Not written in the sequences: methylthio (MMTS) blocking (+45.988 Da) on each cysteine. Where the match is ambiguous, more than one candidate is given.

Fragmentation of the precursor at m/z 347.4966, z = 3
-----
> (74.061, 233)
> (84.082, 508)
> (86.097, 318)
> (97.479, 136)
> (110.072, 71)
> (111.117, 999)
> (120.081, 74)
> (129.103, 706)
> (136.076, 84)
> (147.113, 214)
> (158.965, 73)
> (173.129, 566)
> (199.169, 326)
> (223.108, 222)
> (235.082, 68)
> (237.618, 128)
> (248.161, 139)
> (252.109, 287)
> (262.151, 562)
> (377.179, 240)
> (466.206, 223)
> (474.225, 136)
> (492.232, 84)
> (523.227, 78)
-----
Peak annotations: 262.151 y2, 377.179 y3, 237.618 y4^2, 252.109 b2, 466.206 b4, 235.082 b2-17, 74.061 immonium T, 110.072 immonium H
Best candidate: NHVDTPDSR - high
Chemical formula: C41H65N15O17
Error: -0.3 ppm
Explained intensity: 28%
Source protein: Uncharacterized membrane protein YNL320W (YNL320W, P42840)
Protein's organism: Saccharomyces cerevisiae
Order taken from the database: N1-H2, V3-D4, S8-R9

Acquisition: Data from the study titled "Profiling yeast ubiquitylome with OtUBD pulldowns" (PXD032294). The sample was taken from Saccharomyces cerevisiae. Conditions of this sample: material: whole cell lysate, affinity pulldown eluate; medium: YPD; time: mid-exponential phase. enzyme=trypsin. Analysis was carried out on Q Exactive.